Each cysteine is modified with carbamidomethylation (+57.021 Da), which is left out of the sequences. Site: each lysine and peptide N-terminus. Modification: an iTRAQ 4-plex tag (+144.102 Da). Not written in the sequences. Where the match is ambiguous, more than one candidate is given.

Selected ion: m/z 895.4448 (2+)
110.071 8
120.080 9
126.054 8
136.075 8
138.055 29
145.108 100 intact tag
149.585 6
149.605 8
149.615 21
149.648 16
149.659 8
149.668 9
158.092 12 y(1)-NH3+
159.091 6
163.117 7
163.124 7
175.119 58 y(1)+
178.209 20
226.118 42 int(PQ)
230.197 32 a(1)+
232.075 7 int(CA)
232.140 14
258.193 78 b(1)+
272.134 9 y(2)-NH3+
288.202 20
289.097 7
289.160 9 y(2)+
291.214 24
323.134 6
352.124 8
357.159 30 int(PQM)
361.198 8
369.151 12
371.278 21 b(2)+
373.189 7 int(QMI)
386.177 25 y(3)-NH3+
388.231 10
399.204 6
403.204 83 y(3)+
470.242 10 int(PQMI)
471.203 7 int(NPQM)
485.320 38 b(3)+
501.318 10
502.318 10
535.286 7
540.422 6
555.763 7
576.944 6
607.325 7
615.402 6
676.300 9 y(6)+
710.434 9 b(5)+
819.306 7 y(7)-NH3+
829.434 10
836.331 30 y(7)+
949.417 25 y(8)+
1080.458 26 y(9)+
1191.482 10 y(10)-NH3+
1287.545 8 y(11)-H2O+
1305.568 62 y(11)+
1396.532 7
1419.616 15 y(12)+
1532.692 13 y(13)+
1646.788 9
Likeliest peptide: IINPQMICASDNNR
Posterior probability: 99%
PTMs: only the fixed ones
Calculated monoisotopic mass: 1788.8733 Da
Matched intensity: 68%
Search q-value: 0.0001
Protein's organism: Mus musculus
Residues the ladder does not order: P4-Q5, A9-D11

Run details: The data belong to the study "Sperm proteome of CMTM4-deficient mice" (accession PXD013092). This one is from Mus musculus. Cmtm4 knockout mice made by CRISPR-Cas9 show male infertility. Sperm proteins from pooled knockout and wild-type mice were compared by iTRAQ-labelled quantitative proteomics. The sample: material: sperm; itraq mix: Cmtm4 knockout and wild type. Digestion of the proteins employed trypsin. The spectra were recorded on Q Exactive.